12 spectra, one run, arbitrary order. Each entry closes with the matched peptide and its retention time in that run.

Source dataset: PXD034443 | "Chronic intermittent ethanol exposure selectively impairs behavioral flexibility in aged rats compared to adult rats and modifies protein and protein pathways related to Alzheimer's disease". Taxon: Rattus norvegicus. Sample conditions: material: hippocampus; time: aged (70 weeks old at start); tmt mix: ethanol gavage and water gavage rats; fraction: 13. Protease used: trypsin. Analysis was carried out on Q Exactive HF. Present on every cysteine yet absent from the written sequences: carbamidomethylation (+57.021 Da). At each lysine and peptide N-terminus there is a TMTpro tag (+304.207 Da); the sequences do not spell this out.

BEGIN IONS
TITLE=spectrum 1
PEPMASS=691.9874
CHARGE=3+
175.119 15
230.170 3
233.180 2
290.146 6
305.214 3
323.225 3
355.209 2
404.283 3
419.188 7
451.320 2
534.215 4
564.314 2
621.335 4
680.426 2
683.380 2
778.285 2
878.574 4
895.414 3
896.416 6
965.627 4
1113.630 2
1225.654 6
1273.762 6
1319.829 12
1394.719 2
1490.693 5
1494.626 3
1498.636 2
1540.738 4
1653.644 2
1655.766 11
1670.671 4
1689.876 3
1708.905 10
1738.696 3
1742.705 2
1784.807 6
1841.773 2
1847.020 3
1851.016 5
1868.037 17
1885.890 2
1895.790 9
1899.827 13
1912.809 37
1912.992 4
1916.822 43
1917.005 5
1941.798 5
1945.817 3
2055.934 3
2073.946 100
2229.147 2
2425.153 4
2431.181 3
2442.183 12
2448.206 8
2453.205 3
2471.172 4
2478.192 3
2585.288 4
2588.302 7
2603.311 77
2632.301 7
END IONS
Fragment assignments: prec = 2073.946 | y1 = 175.119 | b14 = 1899.827 | b12 = 1655.766 | y3 = 419.188 | y2 = 290.146 | b13 = 1784.807 | y14 = 1670.671 | b11 = 1540.738 | y4 = 534.215 | b3 = 621.335 | b1 = 404.283 | whole tag = 305.214 | y14-NH3 = 1653.644 | y6 = 778.285 | b2 = 564.314
Peptide: VCGPTSSFREDDEDR
Confidence: confident
RT (min): 34.5

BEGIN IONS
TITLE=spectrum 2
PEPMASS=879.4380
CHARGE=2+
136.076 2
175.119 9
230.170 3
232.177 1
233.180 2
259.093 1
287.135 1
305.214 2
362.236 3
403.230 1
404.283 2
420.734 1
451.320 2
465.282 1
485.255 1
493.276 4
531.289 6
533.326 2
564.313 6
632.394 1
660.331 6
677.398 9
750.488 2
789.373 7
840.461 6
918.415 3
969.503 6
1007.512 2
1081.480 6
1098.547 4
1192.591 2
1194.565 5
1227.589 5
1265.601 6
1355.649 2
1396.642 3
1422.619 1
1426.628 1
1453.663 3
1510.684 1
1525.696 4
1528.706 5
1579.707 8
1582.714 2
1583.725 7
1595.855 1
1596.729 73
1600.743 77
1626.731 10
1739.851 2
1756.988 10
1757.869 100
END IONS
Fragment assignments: prec = 1757.869 | b4 = 677.398 | y1 = 175.119 | y6 = 789.373 | y10 = 1265.601 | b5 = 840.461 | y5 = 660.331 | y4 = 531.289 | y8 = 1081.480 | b3 = 564.313 | b6 = 969.503 | y9 = 1194.565 | b8 = 1227.589 | b7 = 1098.547 | b2 = 493.276 | y11 = 1396.642 | b1 = 362.236 | y7 = 918.415 | b9 = 1355.649 | whole tag = 305.214 | Imm-Y = 136.076 | a2 = 465.282 | y3 = 403.230 | y2-NH3 = 287.135
Peptide: GMALYEEEQVER
Confidence: confident
RT (min): 54.2

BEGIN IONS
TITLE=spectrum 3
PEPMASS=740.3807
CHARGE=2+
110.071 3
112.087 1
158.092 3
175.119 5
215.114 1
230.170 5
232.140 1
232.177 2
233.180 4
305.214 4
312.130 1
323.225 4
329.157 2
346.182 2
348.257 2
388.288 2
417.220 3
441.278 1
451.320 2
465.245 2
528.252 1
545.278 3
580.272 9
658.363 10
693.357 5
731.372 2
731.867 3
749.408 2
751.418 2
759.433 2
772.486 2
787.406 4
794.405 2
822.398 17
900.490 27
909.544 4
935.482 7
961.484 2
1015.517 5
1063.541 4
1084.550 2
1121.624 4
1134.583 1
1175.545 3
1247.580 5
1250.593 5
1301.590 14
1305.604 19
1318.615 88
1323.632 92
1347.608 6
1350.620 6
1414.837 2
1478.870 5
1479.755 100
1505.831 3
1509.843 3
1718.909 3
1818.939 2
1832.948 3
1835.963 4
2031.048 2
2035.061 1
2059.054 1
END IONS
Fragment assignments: prec = 1479.755 | y8 = 900.490 | b4 = 822.398 | y6 = 658.363 | b2 = 580.272 | b5 = 935.482 | y1 = 175.119 | b3 = 693.357 | y9 = 1015.517 | b6 = 1063.541 | whole tag = 305.214 | y7 = 787.406 | prec-NH3 2+ = 731.867 | y1-NH3 = 158.092 | y4 = 417.220 | y5 = 545.278 | y3-NH3 = 329.157 | a4 = 794.405 | b1 = 465.245 | prec-H2O 2+ = 731.372 | y3 = 346.182 | Imm-R-NH3 = 112.087 | b7 = 1134.583 | y2-NH3 = 215.114 | y2 = 232.140 | y5-NH3 = 528.252
Peptide: CDLEIQANGR
Confidence: confident
RT (min): 40.7

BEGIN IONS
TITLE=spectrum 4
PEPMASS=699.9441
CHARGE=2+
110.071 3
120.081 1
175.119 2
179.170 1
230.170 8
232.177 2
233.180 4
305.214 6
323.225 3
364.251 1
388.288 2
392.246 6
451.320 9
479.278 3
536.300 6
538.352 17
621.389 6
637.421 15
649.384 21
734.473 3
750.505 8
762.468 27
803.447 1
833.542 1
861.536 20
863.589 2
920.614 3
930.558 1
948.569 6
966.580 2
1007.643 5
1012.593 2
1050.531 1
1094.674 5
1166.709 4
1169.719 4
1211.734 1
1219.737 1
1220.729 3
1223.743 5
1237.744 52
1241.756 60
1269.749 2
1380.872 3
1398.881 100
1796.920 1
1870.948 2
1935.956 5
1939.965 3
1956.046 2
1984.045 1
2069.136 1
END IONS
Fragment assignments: prec = 1398.881 | b5 = 762.468 | b4 = 649.384 | b6 = 861.536 | y2 = 538.352 | y3 = 637.421 | y1 = 451.320 | y4 = 750.505 | b1 = 392.246 | b7 = 948.569 | whole tag = 305.214 | b3 = 536.300 | a4 = 621.389 | y7 = 1007.643 | y6 = 920.614 | a5 = 734.473 | b2 = 479.278 | y5 = 863.589 | a6 = 833.542 | a1 = 364.251 | b7-H2O = 930.558
Peptide: SSGLIVSK
Confidence: confident
RT (min): 53.3

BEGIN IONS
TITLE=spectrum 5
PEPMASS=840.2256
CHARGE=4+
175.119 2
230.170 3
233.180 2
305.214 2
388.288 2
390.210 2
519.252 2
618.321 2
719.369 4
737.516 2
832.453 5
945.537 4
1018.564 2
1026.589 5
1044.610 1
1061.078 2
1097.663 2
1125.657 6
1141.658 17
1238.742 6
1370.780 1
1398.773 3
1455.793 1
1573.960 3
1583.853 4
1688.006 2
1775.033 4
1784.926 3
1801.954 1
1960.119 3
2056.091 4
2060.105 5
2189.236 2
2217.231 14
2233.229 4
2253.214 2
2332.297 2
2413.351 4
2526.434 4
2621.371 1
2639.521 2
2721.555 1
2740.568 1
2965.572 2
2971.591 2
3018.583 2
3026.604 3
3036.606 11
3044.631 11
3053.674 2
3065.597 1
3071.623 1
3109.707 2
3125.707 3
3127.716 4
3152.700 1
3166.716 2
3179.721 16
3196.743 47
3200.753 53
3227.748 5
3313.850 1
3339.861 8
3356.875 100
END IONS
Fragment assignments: y10 = 1141.658 | b11 = 2217.231 | b4 = 1125.657 | b5 = 1238.742 | y7 = 832.453 | b3 = 1026.589 | b13 = 2413.351 | y6 = 719.369 | y8 = 945.537 | b14 = 2526.434 | y17 = 2233.229 | y13 = 1775.033 | b8 = 1583.853 | y15 = 1960.119 | b6 = 1398.773 | y11 = 1573.960 | b10 = 1784.926 | b20-NH3 = 3166.716 | a11 = 2189.236 | y12 = 1688.006 | y3 = 390.210 | b15 = 2639.521 | whole tag = 305.214 | b1 = 737.516 | y18 = 2332.297 | y1 = 175.119 | a4 = 1097.663 | y4 = 519.252 | y5 = 618.321 | y20 = 2621.371 | b7 = 1455.793 | b16 2+ = 1370.780 | y9 = 1044.610 | b16 = 2740.568
Peptide: KCEVLCGQSNKPVILTVEQSR
Confidence: confident
RT (min): 58.9

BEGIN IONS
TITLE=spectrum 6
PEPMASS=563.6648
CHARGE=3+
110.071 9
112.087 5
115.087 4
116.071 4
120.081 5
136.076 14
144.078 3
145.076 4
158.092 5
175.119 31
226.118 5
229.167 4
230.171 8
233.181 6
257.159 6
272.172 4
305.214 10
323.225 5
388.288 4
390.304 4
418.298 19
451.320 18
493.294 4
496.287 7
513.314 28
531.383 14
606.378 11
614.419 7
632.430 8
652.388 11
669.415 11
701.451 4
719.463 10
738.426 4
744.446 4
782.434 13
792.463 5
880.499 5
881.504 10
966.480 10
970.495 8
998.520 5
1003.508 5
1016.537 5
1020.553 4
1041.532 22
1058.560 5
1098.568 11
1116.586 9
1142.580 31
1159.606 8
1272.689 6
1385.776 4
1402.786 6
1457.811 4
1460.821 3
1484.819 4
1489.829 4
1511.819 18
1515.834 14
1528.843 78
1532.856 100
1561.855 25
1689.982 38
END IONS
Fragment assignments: y1 = 175.119 | y4 = 513.314 | b1 = 418.298 | b2 = 531.383 | y5 = 669.415 | y5-NH3 = 652.388 | whole tag = 305.214 | b3 = 632.430 | b3-H2O = 614.419 | y4-NH3 = 496.287 | y4 2+ = 257.159 | b4 = 792.463 | y7-NH3 = 880.499 | Imm-R-NH3 = 112.087 | y1-NH3 = 158.092 | a1 = 390.304
Peptide: LLTCVERPQLR
Confidence: confident
RT (min): 55.2

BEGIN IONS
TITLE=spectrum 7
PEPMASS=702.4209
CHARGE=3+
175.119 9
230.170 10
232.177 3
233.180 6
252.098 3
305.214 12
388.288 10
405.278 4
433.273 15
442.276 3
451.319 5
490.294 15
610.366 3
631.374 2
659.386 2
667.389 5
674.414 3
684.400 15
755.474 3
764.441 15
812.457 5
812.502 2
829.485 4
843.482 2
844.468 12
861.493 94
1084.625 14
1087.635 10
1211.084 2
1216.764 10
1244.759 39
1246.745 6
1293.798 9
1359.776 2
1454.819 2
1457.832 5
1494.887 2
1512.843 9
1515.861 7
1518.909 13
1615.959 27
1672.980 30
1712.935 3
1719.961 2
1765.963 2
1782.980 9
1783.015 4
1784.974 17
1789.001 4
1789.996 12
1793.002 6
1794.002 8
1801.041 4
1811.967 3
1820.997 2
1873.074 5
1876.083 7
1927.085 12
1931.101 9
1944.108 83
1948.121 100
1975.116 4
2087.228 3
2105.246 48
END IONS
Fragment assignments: y9 = 861.493 | prec = 2105.246 | b6 = 1244.759 | y14 = 1672.980 | y13 = 1615.959 | b4 = 684.400 | b1 = 433.273 | b2 = 490.294 | y8 = 764.441 | y12 = 1518.909 | whole tag = 305.214 | y9-NH3 = 844.468 | a6 = 1216.764 | y10 = 1293.798 | y1 = 175.119 | b5 = 812.457 | y7 = 667.389 | a1 = 405.278 | y6 = 610.366 | y4 = 442.276 | int(PPQK) = 755.474
Peptide: QGPPQKPPGPAGPIR
Confidence: confident
RT (min): 39.2

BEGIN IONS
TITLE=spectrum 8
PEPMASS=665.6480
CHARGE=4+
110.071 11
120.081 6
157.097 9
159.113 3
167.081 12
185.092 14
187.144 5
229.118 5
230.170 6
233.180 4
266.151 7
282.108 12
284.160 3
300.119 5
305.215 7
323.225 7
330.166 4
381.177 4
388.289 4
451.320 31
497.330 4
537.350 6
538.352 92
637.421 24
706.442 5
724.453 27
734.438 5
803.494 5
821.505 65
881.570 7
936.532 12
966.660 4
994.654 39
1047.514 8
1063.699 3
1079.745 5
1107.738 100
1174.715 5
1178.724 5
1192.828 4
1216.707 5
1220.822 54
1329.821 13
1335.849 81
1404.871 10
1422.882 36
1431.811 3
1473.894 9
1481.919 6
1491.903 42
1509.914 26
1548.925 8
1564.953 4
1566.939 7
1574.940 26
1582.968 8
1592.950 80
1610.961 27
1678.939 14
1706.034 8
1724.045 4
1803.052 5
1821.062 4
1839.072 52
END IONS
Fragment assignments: b5 = 1107.738 | y2 = 538.352 | b7 = 1335.849 | b10-H2O = 1592.950 | y5 = 821.505 | b6 = 1220.822 | b12 = 1839.072 | b9-H2O = 1491.903 | b4 = 994.654 | b8 = 1422.882 | y1 = 451.320 | y4 = 724.453 | b10 = 1610.961 | b9 = 1509.914 | y3 = 637.421 | int(PS) = 185.092 | y6 = 936.532 | int(PS-H2O) = 167.081 | int(DPS-H2O) = 282.108 | b8-H2O = 1404.871 | int(PS-CO) = 157.097 | b11-H2O = 1706.034 | a10 = 1582.968 | b3 = 881.570 | whole tag = 305.215 | int(PSV-H2O) = 266.151 | a9 = 1481.919 | a5 = 1079.745 | y4-H2O = 706.442 | int(ID) = 229.118 | y5-H2O = 803.494 | int(DPS) = 300.119 | a6 = 1192.828 | a4 = 966.660 | b12-H2O = 1821.062 | int(TID) = 330.166 | b11 = 1724.045 | int(PSV) = 284.160
Peptide: KGSLLIDSSTIDPSVSK
Confidence: confident
RT (min): 70.2

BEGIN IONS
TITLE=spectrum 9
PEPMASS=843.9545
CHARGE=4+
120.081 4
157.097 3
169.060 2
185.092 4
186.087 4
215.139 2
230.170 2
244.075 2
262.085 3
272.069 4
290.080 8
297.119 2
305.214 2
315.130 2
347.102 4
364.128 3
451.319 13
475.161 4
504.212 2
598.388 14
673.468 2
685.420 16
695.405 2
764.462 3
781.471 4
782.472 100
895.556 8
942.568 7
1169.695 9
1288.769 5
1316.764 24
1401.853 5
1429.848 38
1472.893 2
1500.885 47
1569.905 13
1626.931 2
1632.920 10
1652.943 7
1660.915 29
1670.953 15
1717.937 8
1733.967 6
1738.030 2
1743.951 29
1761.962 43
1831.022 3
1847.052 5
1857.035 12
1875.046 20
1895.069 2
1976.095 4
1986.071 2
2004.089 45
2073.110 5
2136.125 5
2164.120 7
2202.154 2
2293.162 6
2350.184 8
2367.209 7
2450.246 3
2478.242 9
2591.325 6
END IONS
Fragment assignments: y4 = 782.472 | b11 = 1500.885 | b15 = 2004.089 | b13 = 1761.962 | b10 = 1429.848 | b13-H2O = 1743.951 | b12 = 1660.915 | b9 = 1316.764 | b14 = 1875.046 | y3 = 685.420 | y2 = 598.388 | y1 = 451.319 | b14-H2O = 1857.035 | a12 = 1632.920 | b8 = 1169.695 | b19 = 2478.242 | b18 = 2350.184 | y5 = 895.556 | int(EC) = 290.080 | b16 = 2164.120 | b6 = 942.568 | b17 = 2293.162 | a13 = 1733.967 | b20 = 2591.325 | a9 = 1288.769 | a10 = 1401.853 | a14 = 1847.052 | a16 = 2136.125 | int(GQ) = 186.087 | a15 = 1976.095 | int(EC-H2O) = 272.069 | int(CEGQ) = 475.161 | Imm-F = 120.081 | int(CEG) = 347.102 | int(PS) = 185.092 | y4-H2O = 764.462 | int(CT) = 262.085 | int(PS-CO) = 157.097 | a19 = 2450.246 | b15-H2O = 1986.071 | a11 = 1472.893 | int(EGQ-H2O) = 297.119 | b3 = 673.468 | int(CT-H2O) = 244.075 | int(CTLE) = 504.212 | int(EGQ) = 315.130 | whole tag = 305.214 | int(TL) = 215.139
Peptide: LVRPGDINFLACTLECEGQLPSFK
Confidence: confident
RT (min): 96.0

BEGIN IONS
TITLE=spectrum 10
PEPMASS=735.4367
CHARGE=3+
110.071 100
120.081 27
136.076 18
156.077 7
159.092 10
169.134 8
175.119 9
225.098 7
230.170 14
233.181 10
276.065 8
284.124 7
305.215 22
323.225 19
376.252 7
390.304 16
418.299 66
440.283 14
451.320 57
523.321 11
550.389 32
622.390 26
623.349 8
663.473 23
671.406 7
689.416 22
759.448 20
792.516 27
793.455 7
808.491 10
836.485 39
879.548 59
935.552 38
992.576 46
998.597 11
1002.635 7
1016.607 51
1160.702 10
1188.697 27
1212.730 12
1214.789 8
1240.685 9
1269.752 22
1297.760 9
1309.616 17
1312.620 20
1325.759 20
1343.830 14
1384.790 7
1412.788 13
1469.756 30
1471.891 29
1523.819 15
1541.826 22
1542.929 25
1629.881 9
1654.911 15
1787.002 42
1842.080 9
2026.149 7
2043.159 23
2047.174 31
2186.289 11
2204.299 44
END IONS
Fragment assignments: Imm-H = 110.071 | b1 = 418.299 | y5 = 879.548 | y1 = 451.320 | y6 = 1016.607 | b7 = 992.576 | prec = 2204.299 | y14 = 1787.002 | b5 = 836.485 | b6 = 935.552 | y2 = 550.389 | y4 = 792.516 | Imm-F = 120.081 | b9 = 1188.697 | y3 = 663.473 | whole tag = 305.215 | b12 = 1541.826 | y9 = 1269.752 | b4 = 689.416 | b10 = 1325.759 | a1 = 390.304 | b13 = 1654.911 | b12-H2O = 1523.819 | b11 = 1412.788 | y8 = 1212.730 | y6-H2O = 998.597 | a9 = 1160.702 | a5 = 808.491 | a10 = 1297.760 | b4-H2O = 671.406 | int(HS) = 225.098 | y12-NH3 2+ = 793.455 | a11 = 1384.790
Peptide: LPSSFVGPVHSELVK
Confidence: confident
RT (min): 72.1

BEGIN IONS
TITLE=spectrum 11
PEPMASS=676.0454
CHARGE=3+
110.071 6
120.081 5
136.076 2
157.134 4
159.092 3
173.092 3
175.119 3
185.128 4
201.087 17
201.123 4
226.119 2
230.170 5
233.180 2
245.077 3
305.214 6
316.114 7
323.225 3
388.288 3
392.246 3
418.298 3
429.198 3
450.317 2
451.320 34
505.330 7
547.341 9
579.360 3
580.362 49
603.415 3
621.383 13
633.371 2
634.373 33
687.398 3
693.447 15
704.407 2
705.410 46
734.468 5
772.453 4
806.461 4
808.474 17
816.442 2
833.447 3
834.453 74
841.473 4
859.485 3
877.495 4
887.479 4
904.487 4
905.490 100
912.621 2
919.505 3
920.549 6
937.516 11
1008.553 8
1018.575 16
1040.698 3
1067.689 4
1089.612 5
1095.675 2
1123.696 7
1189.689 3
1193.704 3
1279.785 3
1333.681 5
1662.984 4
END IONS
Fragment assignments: b6 = 905.490 | b5 = 834.453 | y2 = 580.362 | b4 = 705.410 | y1 = 451.320 | b3 = 634.373 | y4 = 808.474 | int(EA) = 201.087 | b7 = 1018.575 | y3 = 693.447 | y5 = 937.516 | y6 = 1008.553 | int(AED) = 316.114 | b2 = 505.330 | whole tag = 305.214 | b10 = 1333.681 | b8 = 1089.612 | int(AL) = 185.128 | b6-H2O = 887.479 | a5 = 806.461 | int(AL-CO) = 157.134 | a6 = 877.495 | b1 = 392.246 | int(EA-CO) = 173.092 | b4-H2O = 687.398 | int(ED) = 245.077 | int(LAED) = 429.198 | y5-H2O = 919.505 | b5-H2O = 816.442
Peptide: SLEAEALAEDIEK
Confidence: confident
RT (min): 78.7

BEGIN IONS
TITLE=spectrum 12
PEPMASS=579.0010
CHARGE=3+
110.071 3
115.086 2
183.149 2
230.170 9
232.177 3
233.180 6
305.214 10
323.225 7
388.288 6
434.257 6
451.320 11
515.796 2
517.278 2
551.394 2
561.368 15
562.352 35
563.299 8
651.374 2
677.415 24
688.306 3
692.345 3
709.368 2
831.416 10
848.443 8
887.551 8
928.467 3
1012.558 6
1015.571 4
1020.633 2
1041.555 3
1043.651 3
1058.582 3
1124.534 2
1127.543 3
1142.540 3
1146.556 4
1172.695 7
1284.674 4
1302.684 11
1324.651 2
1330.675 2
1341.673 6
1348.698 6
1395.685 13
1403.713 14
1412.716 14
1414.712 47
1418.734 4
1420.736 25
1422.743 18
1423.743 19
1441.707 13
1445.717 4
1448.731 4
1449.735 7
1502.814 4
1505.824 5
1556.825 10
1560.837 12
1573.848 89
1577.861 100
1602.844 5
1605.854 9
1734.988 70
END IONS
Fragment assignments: prec = 1734.988 | y2-H2O = 562.352 | y3 = 677.415 | y1 = 451.320 | whole tag = 305.214 | b4-NH3 = 831.416 | b2 = 563.299 | y5 = 887.551 | b4 = 848.443 | y7 = 1172.695 | b1 = 434.257 | b8 = 1284.674 | b5-NH3 = 928.467 | b6-NH3 = 1041.555 | b3 = 692.345 | y6 = 1043.651 | b6 = 1058.582 | y8 2+ = 651.374
Peptide: EEERPLPEK
Confidence: confident
RT (min): 33.7